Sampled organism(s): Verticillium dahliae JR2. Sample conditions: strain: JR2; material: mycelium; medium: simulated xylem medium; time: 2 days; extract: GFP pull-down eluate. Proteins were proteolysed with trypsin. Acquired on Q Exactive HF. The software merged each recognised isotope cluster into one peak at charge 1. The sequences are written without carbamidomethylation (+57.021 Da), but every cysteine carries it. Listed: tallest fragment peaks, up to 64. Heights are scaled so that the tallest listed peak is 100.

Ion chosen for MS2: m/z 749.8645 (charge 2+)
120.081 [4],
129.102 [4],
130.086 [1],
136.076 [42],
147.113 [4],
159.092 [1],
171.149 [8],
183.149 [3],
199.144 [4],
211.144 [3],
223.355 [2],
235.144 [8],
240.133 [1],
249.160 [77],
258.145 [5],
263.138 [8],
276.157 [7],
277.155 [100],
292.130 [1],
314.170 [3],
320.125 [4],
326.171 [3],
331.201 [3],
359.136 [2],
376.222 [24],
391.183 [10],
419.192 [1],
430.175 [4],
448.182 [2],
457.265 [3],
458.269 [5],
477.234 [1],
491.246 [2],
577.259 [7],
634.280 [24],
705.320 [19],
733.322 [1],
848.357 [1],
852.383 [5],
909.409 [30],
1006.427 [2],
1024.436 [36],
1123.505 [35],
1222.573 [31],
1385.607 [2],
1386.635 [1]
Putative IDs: {"IYVVDGFAGWDEK": "99%"}
Calculated mass: 1497.7140 Da; Mass error: +0.3 ppm; Share of listed intensity explained: 93%; Cleavages seen: 11 of 12; Order taken from the database: I1-Y2
Annotated peaks:
m/z 277.155: b2+
m/z 249.160: a2+
m/z 136.076: immonium Y
m/z 1024.436: y9+
m/z 1123.505: y10+
m/z 1222.573: y11+
m/z 909.409: y8+
m/z 376.222: b3+
m/z 634.280: y5+
m/z 705.320: y6+
m/z 391.183: y3+
m/z 171.149: internal VV-CO
m/z 263.138: internal YV
m/z 235.144: internal YV-CO
m/z 276.157: y2+
m/z 577.259: y4+
m/z 852.383: y7+
m/z 258.145: y2-H2O+
m/z 120.081: immonium F
m/z 199.144: internal VV
m/z 129.102: y1-H2O+
m/z 147.113: y1+
m/z 320.125: internal DGF
m/z 314.170: internal VVD
m/z 1006.427: y9-H2O+
m/z 359.136: internal GWD
m/z 130.086: y1-NH3+
m/z 159.092: immonium W
m/z 419.192: internal VDGF
m/z 477.234: internal YVVD